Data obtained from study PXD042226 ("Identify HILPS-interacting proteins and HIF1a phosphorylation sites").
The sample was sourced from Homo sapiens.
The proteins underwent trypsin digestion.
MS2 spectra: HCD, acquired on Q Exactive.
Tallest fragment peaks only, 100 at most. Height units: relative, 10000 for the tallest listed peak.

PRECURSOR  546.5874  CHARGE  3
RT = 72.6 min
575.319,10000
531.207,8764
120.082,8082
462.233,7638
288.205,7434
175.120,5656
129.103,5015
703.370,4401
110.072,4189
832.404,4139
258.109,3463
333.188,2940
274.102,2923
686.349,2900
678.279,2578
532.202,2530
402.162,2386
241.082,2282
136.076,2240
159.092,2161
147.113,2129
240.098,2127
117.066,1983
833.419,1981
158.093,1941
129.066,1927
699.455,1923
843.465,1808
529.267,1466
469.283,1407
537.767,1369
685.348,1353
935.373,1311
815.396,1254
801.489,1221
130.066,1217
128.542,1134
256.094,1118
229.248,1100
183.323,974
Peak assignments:
175.12 y1
333.19 y3
462.23 y4
575.32 y5
703.37 y6
832.40 y7
274.10 b2
402.16 b3
531.21 b4
678.28 b5
935.37 b7
158.09 y1-NH3
686.35 y6-NH3
815.40 y7-NH3
256.09 b2-H2O
117.07 a1
240.10 int EQ-H2O
258.11 int EQ
120.08 immonium F
Putative IDs:
1. [Carbamidomethyl]-SEQEFQEQLESAR	0.70
2. other	0.30
Neutral mass: 1636.740 Da